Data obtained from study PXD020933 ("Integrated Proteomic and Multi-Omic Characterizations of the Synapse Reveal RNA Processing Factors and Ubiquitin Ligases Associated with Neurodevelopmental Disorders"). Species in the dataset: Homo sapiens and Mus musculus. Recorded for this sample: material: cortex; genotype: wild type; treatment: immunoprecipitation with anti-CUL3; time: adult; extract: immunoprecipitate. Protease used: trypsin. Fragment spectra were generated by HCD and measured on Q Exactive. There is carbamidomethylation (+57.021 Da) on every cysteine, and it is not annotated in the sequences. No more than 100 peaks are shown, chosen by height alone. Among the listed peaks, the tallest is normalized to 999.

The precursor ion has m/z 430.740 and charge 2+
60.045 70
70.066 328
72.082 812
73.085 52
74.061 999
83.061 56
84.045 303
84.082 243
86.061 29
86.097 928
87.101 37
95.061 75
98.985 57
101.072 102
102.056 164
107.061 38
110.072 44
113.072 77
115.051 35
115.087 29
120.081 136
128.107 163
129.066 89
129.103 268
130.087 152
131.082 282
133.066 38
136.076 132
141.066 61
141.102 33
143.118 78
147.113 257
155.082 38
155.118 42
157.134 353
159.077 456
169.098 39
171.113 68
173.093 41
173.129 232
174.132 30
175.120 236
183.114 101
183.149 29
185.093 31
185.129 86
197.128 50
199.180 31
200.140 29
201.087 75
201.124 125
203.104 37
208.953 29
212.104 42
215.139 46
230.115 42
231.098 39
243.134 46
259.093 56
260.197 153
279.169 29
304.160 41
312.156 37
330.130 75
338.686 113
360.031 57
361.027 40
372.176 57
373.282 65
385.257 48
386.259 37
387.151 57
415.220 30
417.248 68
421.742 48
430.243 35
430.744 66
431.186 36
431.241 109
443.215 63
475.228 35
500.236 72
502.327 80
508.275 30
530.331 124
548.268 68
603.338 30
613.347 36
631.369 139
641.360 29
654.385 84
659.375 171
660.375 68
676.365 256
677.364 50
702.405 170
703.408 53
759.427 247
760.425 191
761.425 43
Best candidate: TGAQ(deam)ELLK (0.99)
Formula: C37H65N9O14
Share of listed intensity explained: 48%
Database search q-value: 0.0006
Interpreted peaks:
- 74.06: a1
- 84.05: E-H2O immonium
- 84.08: K-NH3 immonium
- 86.10: L/I immonium
- 87.10: L/I immonium isotope
- 102.06: E immonium
- 129.10: y1-H2O
- 130.09: y1-NH3
- 131.08: a2
- 141.07: b2-H2O
- 147.11: y1
- 159.08: b2
- 212.10: b3-H2O
- 230.12: b3
- 260.20: y2
- 330.13: internal AQ(deam)E
- 372.18: internal Q(deam)EL
- 373.28: y3
- 387.15: internal GAQ(deam)E
- 430.74: p++
- 443.22: internal AQ(deam)EL
- 502.33: y4
- 631.37: y5
- 702.41: y6
- 703.41: y6 isotope
- 759.43: y7
- 760.43: y7 isotope
- 761.43: y7 2nd isotope